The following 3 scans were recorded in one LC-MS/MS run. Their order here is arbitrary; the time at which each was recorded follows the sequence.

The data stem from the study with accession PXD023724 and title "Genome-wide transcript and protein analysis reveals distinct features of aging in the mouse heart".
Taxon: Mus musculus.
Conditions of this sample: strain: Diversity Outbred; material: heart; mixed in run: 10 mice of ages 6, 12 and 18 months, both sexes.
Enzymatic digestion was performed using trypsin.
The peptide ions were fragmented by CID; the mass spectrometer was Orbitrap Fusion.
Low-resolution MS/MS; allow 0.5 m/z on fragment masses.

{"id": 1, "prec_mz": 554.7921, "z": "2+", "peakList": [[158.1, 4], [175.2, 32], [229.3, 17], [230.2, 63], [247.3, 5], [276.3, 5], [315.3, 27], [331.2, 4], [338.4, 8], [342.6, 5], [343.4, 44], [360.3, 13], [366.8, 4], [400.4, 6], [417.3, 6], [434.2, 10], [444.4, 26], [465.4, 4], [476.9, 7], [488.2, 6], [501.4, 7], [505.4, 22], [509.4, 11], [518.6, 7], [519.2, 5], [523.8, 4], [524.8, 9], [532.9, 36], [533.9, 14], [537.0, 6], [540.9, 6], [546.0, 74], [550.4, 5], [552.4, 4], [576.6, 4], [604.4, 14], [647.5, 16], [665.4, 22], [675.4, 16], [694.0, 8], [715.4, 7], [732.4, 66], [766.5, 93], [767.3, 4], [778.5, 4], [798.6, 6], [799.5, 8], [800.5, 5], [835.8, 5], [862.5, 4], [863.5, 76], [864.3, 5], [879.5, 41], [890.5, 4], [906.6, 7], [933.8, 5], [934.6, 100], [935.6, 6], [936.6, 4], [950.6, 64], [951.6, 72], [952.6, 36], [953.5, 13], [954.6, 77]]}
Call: (tmt)-LTC(cam)AGMAR - very strong, 99%
Annotated peaks: 158.1 y1-NH3; 175.2 y1; 229.3 y2-NH3; 315.3 a1; 343.4 b1; 417.3 y4-NH3; 434.2 y4; 444.4 b2; 505.4 y5; 546.0 prec-H2O++; 604.4 b3; 665.4 y6; 675.4 b4; 732.4 b5; 766.5 y7; 767.3 y7 iso1; 863.5 b6; 864.3 b6 iso1; 934.6 b7; 935.6 b7 iso1
RT (min): 29.4

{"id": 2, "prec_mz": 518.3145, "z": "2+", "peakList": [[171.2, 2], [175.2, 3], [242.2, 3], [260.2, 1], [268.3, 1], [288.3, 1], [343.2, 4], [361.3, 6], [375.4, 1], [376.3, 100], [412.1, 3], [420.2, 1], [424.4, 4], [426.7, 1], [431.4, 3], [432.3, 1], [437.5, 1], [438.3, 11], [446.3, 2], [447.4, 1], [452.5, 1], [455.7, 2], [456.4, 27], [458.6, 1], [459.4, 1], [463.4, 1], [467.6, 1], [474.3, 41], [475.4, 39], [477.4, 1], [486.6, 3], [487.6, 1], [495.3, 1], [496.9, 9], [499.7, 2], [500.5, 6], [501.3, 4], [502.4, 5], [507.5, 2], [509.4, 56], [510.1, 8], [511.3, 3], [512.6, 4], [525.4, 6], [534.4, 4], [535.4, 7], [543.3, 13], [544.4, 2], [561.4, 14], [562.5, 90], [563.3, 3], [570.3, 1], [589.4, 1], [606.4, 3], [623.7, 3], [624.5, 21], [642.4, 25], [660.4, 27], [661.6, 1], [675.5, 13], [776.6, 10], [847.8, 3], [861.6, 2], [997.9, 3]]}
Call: TSATLSVK(tmt) - very strong, 99%
Annotated peaks: 242.2 b3-H2O; 343.2 b4-H2O; 361.3 b4; 376.3 y1; 424.4 y6++; 446.3 a5; 456.4 b5-H2O; 474.3 b5; 475.4 y2; 509.4 prec-H2O++; 543.3 b6-H2O; 544.4 b6-H2O iso1; 561.4 b6; 562.5 y3; 642.4 b7-H2O; 660.4 b7; 675.5 y4; 776.6 y5
RT (min): 26.9

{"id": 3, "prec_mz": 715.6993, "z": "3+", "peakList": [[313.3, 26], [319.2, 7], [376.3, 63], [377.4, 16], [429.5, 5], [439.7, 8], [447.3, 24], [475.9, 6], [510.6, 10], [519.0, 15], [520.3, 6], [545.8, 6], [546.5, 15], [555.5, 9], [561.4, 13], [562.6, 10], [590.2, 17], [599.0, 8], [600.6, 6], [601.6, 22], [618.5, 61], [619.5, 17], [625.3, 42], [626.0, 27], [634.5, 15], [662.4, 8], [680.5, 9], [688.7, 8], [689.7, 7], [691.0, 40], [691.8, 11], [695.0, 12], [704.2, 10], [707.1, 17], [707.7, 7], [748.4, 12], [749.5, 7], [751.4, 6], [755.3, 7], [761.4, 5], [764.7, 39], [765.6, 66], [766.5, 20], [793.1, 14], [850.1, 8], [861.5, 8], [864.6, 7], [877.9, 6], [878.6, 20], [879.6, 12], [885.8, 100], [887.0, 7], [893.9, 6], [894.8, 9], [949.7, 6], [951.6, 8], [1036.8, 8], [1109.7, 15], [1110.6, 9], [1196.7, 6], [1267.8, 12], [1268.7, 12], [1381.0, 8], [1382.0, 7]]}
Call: (tmt)-DSFGDLSSASAIM(ox)GNAK(tmt) - very strong, 99%
Annotated peaks: 376.3 y1; 377.4 y1 iso1; 439.7 y6++; 447.3 y2; 519.0 y8++; 546.5 b9-H2O++; 555.5 b9++; 561.4 y3; 599.0 b10++; 618.5 y4; 619.5 y4 iso1; 625.3 b11-H2O++; 634.5 b11++; 691.0 b12++; 748.4 y5-NH3; 749.5 y5-NH3 iso1; 751.4 b5; 764.7 b13++; 765.6 y5; 766.5 y5 iso1; 793.1 b14++; 850.1 b15++; 861.5 y6-NH3; 878.6 y6; 879.6 y6 iso1; 885.8 b16++; 949.7 y7; 951.6 b7; 1109.7 b9; 1110.6 b9 iso1; 1196.7 b10; 1267.8 b11
RT (min): 80.9